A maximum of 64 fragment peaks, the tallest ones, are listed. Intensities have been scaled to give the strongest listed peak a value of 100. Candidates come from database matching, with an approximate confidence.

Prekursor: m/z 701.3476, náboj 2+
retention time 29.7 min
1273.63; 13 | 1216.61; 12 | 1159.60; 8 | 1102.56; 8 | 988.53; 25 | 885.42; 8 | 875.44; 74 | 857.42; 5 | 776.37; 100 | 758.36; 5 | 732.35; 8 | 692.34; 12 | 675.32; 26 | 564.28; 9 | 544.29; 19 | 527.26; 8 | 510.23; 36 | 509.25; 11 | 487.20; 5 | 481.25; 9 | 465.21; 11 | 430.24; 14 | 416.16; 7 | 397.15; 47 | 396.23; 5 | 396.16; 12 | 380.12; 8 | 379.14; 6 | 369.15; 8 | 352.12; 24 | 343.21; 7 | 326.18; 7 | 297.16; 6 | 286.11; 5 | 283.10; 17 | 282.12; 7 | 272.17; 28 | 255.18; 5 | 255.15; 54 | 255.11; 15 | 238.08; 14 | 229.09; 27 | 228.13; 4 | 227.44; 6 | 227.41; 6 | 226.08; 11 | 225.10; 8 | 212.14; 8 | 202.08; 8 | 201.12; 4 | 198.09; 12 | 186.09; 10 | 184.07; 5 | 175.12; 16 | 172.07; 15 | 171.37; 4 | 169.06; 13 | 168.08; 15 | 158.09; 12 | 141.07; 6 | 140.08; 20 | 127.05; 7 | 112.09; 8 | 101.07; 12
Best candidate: QGGGNLVTMNSAPR 99%
Error: -1.7 ppm
Bonds covered: 13 of 13
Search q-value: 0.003
Protein match: Amine oxidase (LOC102170459, A0A452G0A7)
Protein positions: 202-215
Stretches of unproven order: none
Assignments:
ion	m/z
y7	776.37
y8	875.44
y2-NH3	255.15
b5-NH3	397.15
b6-NH3	510.23
y2	272.17
internal GGN	229.09
y6	675.32
y9	988.53
y5	544.29
b4-NH3	283.10
y1	175.12
b2-H2O	168.08
internal GN	172.07
y4	430.24
y13	1273.63
b2-NH3	169.06
y12	1216.61
a1	101.07
b5-H2O	396.16
precursor-H2O^2+	692.34
a2	158.09
b3-NH3	226.08
b6-H2O	509.25
b2	186.09
b6	527.26
internal NS	202.08
y10	1102.56
b3-H2O	225.10
y11	1159.60
Imm-R-NH3	112.09
y3	343.21
b4-H2O	282.12
y3-NH3	326.18
y8-H2O	857.42
internal GGGN	286.11
internal NS-H2O	184.07
y7-H2O	758.36
internal VT	201.12
internal NL	228.13

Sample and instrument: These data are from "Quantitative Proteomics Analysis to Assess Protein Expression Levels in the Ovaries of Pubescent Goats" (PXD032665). Organism(s): Capra hircus. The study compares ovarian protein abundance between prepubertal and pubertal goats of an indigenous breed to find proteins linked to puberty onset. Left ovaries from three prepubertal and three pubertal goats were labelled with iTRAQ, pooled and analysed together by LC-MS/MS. Sample conditions: strain: Anhui white goat; material: ovary; itraq mix: prepubertal and pubertal ovaries. The protease here was trypsin. The experiment used Q Exactive HF as its mass spectrometer.